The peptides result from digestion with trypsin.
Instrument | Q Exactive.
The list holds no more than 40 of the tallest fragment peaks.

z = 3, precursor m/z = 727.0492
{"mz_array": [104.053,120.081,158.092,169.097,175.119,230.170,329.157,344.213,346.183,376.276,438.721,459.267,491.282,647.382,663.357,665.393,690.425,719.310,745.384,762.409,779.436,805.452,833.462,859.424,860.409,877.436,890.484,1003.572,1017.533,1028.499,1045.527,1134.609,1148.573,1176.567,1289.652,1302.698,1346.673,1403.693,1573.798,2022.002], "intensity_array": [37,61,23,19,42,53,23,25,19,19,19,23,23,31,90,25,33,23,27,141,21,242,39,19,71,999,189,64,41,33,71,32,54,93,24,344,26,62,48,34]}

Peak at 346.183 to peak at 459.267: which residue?
The residue matching the gap of 113.084 is leucine or isoleucine (L/I), residue mass 113.084.

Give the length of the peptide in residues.
18 amino acid residues.

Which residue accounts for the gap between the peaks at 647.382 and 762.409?
Difference 115.027, in line with aspartate (D) (residue mass 115.027).

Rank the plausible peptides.
[TMT6plex]-NFRDDPAMIGGIGFLNGR
Conf.: 0.99

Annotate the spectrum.
175.12 → y1
346.18 → y3
459.27 → y4
663.36 → y6
833.46 → y8
890.48 → y9
1003.57 → y10
1134.61 → y11
1302.70 → y13
344.21 → b1
491.28 → b2
647.38 → b3
762.41 → b4
877.44 → b5
1045.53 → b7
1176.57 → b8
1289.65 → b9
1346.67 → b10
1403.69 → b11
1573.80 → b13
158.09 → y1-NH3
329.16 → y3-NH3
745.38 → b4-NH3
859.42 → b5-H2O
860.41 → b5-NH3
1028.50 → b7-NH3
1017.53 → a7
1148.57 → a8
169.10 → int PA
104.05 → immonium M
120.08 → immonium F
230.17 → intact tag

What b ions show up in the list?
b1, b2, b3, b4, b5, b7, b8, b9, b10, b11 and b13.

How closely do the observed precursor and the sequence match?
With a calculated m/z of 727.0475, the error comes to +2.3 ppm.

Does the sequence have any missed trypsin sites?
1; cleavage was missed after R3.